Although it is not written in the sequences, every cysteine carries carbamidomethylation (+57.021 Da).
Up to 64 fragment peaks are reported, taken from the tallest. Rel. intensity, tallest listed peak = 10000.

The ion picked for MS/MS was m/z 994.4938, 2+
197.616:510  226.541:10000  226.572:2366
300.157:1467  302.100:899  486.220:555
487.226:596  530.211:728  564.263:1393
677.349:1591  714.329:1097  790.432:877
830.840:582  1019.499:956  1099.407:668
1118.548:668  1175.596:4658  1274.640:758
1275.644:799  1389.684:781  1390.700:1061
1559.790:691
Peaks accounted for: y5 564.26, y6 677.35, y7 790.43, y9 1019.50, y11 1175.60, y13 1389.68, y15 1559.79, b3 300.16, b5 486.22, b7 714.33, DEG internal 302.10
Call: LADEGLDVGVNDLLSNSEK, 99%
PTMs: none
Theoretical neutral mass: 1986.9746 Da
Mass error: -0.8 ppm
Matched intensity: 44%
Backbone bonds with an ion: 10 of 18
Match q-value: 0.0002
Observed mass: 1986.973 Da

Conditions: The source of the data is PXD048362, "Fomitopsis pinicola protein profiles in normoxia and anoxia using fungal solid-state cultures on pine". This one is from Fomitopsis pinicola. Protein cleavage by trypsin. Spectra were acquired on Orbitrap Exploris 480.